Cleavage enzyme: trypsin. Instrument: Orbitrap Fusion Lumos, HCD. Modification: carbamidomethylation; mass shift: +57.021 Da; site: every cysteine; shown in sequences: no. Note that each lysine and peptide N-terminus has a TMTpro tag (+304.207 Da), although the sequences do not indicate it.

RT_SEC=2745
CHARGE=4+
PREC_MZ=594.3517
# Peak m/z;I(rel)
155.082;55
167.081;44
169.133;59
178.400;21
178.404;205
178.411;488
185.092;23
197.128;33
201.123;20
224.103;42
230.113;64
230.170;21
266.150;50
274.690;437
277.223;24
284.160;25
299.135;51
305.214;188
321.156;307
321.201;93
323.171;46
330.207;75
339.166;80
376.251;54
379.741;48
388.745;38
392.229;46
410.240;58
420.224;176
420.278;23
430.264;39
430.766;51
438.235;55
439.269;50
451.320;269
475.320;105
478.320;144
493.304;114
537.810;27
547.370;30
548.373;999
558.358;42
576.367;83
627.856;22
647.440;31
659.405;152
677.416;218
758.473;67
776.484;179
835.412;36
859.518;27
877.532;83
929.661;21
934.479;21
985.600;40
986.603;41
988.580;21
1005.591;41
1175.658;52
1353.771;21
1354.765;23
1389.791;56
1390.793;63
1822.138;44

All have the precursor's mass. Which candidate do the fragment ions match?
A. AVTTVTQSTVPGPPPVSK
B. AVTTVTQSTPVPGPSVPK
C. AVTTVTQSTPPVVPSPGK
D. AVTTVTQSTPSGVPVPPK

Candidate B. b and y ions matched: 11 for A, 14 for B, 8 for C and 10 for D.

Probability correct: 99%
Marked peaks:
y1 451.320
y2 548.373
y2^2+ 274.690
y3 647.440
y7 985.600
y7^2+ 493.304
b1 376.251
b2 475.320
b3 576.367
b4 677.416
b5 776.484
b6 877.532
b7 1005.591
b11 1389.791
b3-18 558.358
b4-18 659.405
b5-18 758.473
b6-18 859.518
b9-18 1175.658
internal PG 155.082
internal PS-18 167.081
internal PV-28 169.133
internal PS 185.092
internal PV 197.128
internal VT 201.123
internal TQ 230.113
internal PSV-18 266.150
internal PSV 284.160
internal PGPS 339.166
internal PGPSV 438.235
intact tag 305.214
y7 iso1 986.603
b11 iso1 1390.793